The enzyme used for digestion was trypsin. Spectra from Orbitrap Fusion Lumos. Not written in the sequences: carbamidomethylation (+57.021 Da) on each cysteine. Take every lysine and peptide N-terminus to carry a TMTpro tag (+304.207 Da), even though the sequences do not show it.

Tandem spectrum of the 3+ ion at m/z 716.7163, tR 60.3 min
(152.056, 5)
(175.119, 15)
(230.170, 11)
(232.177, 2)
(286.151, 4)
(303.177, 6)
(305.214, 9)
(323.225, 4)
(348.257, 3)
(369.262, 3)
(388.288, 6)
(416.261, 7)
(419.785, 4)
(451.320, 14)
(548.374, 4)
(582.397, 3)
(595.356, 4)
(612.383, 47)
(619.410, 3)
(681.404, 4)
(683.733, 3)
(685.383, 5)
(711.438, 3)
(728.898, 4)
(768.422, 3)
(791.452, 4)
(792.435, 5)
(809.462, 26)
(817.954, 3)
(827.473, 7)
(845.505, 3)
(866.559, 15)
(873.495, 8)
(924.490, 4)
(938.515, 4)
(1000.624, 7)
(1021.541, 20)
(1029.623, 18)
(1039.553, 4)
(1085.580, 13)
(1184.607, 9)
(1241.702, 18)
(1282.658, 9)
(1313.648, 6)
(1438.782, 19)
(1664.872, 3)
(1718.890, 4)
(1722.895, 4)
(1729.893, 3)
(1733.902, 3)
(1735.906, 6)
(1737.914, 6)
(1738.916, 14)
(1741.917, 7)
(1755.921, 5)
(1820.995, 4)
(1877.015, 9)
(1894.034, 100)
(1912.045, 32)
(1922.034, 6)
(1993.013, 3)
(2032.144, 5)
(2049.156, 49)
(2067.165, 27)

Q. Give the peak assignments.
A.
  175.119 y1
  286.151 y2-NH3
  303.177 y2
  305.214 whole tag
  369.262 b1++
  416.261 y3
  595.356 y5-NH3
  612.383 y5
  681.404 y6-H3PO4
  685.383 b6++
  768.422 b8-H3PO4++
  809.462 y7-H3PO4
  817.954 b9-H3PO4++
  866.559 b2
  924.490 y8-H3PO4
  1021.541 y9-H3PO4
  1029.623 b3
  1184.607 y10-H3PO4
  1241.702 b5
  1313.648 y11-H3PO4
  1438.782 b7-H3PO4

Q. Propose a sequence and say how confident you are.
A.
1. KEYPDQS[Phospho]PVLQR - very strong

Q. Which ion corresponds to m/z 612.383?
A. The signal at m/z 612.383 corresponds to y5, namely the last 5 residues (PVLQR), charge 1+.